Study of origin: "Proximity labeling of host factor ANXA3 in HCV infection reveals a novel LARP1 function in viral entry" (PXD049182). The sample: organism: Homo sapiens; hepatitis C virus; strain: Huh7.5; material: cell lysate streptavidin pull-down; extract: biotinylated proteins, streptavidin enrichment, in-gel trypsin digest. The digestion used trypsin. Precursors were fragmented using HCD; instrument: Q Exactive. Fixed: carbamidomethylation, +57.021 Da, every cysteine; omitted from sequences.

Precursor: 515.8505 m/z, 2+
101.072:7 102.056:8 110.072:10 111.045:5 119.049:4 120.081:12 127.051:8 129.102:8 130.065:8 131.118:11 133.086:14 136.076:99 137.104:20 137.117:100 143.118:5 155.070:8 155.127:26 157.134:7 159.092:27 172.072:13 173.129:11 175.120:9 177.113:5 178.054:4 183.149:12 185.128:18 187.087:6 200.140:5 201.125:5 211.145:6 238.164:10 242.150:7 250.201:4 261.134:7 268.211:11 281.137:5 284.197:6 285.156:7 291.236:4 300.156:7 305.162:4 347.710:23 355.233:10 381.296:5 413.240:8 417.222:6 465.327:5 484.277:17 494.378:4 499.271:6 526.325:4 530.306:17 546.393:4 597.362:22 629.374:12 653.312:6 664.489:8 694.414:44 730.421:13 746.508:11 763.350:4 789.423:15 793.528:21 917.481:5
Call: TK(+8)EAVLLLK(+8) - strong, 85% / anything else - very weak, 15%
Mods: a heavy SILAC label on K2 and a heavy SILAC label on K9
Molecular formula: C35[13C]12H87N7[15N]4O13
Error: +9.3 ppm
Intensity explained: 24%
Protein match: Large ribosomal subunit protein uL4 (RPL4, P36578)
Protein positions: 164-172
Measured neutral mass: 1029.686 Da
Peaks accounted for:
ion	m/z
y1-H2O	137.117
y1	155.127
y7	793.528
y2	268.211
b2	238.164
y6	664.489
imm. E	102.056
y3	381.296
y8++	465.327
y2-H2O	250.201
y4	494.378